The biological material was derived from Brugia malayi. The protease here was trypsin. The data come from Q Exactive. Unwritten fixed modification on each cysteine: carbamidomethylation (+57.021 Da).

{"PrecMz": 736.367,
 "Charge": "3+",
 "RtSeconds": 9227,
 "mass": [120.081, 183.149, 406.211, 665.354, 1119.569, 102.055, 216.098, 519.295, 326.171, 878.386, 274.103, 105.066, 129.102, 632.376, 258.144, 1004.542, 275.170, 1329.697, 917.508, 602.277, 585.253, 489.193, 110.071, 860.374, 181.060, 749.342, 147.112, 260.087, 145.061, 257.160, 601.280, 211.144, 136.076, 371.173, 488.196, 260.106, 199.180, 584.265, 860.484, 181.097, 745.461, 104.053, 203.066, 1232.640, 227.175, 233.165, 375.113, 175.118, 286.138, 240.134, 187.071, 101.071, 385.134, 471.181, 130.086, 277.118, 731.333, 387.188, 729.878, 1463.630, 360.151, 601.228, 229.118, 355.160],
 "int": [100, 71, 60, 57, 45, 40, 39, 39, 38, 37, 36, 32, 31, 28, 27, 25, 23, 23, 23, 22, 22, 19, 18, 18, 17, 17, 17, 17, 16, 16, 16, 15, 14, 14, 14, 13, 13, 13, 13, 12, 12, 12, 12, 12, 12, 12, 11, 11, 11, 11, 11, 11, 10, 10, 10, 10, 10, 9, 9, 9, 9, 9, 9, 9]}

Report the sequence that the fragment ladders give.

Precursor neutral mass is 2206.079 Da (m/z 736.367, charge state 3+).

y ions, from the C-terminus, starting at water plus a proton (19.018):
y1 147.112: +128.094 = K
y2 275.170: +128.058 = Q
y3 406.211: +131.041 = M
y4 519.295: +113.084 = L/I
y5 632.376: +113.081 = L/I
y6 745.461: +113.085 = L/I
y7 860.484: +115.023 = D
y8 917.508: +57.024 = G
y9 1004.542: +87.034 = S
y10 1119.569: +115.027 = D
y11 1232.640: +113.071 = L/I
y12 1329.697: +97.057 = P
Gap between the last y ion and the whole peptide (MH+): 877.39 = an unresolved gap

b series, reading in from the N-terminus, initial value a proton (1.007):
b2 216.098: +215.091 = a gap consistent with N + T, or Q + S
b4 360.151: +144.053 = a gap consistent with G + S
b5 489.193: +129.042 = E
b6 602.277: +113.084 = L/I
b7 749.342: +147.065 = F
b8 878.386: +129.044 = E

Combined: [215.091][144.053]ELFEPLDSGDLLLMQK. These steps give only the mass of each gap. Read L as L or I.

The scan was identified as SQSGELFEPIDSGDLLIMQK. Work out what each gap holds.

- SQ: calculated 215.091, observed 215.091
- SG: calculated 144.053, observed 144.053
The peptide's calculated mass is 2206.083 Da.

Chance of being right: 0.99
Labelled peaks: 147.11 (y1); 275.17 (y2); 406.21 (y3); 519.30 (y4); 632.38 (y5); 745.46 (y6); 860.48 (y7); 917.51 (y8); 1004.54 (y9); 1119.57 (y10); 1232.64 (y11); 1329.70 (y12); 665.35 (y12^2+); 729.88 (y13^2+); 216.10 (b2); 360.15 (b4); 489.19 (b5); 602.28 (b6); 749.34 (b7); 878.39 (b8); 129.10 (y1-H2O); 130.09 (y1-NH3); 257.16 (y2-H2O); 258.14 (y2-NH3); 471.18 (b5-H2O); 584.27 (b6-H2O); 585.25 (b6-NH3); 731.33 (b7-H2O); 860.37 (b8-H2O); 145.06 (int. SG); 183.15 (int. PI-CO); 187.07 (int. GE); 199.18 (int. LL-CO); 203.07 (int. DS); 211.14 (int. PI); 227.18 (int. LL); 229.12 (int. ID); 260.09 (int. DSG); 260.11 (int. MQ); 274.10 (int. SGE); 277.12 (int. FE); 286.14 (int. GDL); 326.17 (int. PID); 375.11 (int. DSGD); 387.19 (int. SGEL); 101.07 (immonium Q); 102.06 (immonium E); 104.05 (immonium M); 120.08 (immonium F)